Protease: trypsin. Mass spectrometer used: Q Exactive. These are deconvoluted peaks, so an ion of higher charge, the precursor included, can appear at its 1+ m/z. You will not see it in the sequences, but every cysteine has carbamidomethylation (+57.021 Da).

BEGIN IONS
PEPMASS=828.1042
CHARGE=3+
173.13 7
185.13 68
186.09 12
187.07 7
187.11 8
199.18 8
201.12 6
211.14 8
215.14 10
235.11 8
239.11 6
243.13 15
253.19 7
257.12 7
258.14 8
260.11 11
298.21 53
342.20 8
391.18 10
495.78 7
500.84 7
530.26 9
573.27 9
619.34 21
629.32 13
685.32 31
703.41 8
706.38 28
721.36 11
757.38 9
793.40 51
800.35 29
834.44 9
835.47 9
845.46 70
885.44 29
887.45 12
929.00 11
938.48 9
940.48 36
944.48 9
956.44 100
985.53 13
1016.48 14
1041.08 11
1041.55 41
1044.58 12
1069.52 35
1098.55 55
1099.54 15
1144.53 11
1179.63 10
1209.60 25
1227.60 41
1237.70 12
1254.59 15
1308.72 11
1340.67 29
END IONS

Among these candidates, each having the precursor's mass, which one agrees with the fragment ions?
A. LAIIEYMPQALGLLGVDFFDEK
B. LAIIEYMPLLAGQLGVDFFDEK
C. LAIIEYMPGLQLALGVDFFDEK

LAIIEYMPLLAGQLGVDFFDEK, listed as B.

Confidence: 0.99
Interpreted peaks: {"y3": 391.18, "y5": 685.32, "y6": 800.35, "y8": 956.44, "y9": 1069.52, "y11": 1254.59, "b2": 185.13, "b3": 298.21, "b6": 703.41, "b7": 834.44, "b9": 1044.58, "y2-H2O": 258.14, "int(AGQ)": 257.12}